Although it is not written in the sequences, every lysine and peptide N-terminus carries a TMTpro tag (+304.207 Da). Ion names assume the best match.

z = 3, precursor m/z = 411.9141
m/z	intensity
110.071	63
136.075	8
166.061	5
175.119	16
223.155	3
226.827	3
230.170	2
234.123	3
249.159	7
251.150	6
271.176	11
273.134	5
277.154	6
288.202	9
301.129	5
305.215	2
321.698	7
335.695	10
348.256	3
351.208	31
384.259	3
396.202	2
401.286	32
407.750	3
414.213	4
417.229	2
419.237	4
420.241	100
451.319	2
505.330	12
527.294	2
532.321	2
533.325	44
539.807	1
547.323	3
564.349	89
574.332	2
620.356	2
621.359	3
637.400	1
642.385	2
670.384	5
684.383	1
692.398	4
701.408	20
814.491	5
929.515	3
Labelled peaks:
175.119: y1
288.202: y2
401.286: y3
564.349: y4
701.408: y5
351.208: y5^2
814.491: y6
407.750: y6^2
420.241: b1
533.325: b2
670.384: b3
335.695: b3^2
417.229: b4^2
271.176: y2-17
384.259: y3-17
547.323: y4-17
684.383: y5-17
505.330: a2
642.385: a3
223.155: internal IH-28
249.159: internal YI-28
251.150: internal IH
273.134: internal HY-28
277.154: internal YI
301.129: internal HY
414.213: internal IHY
527.294: internal IHYI
110.071: imm(H)
136.075: imm(Y)
305.215: whole tag
Top candidate: DIHYIIR
Est. probability: 99%
Also possible: -
Modified residues: only the fixed ones
Precursor error: +0.2 ppm
Intensity explained: 91%
Backbone bonds with an ion: 6 of 6
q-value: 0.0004

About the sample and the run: The peptides come from proteins digested with trypsin. Which instrument? Orbitrap Fusion Lumos.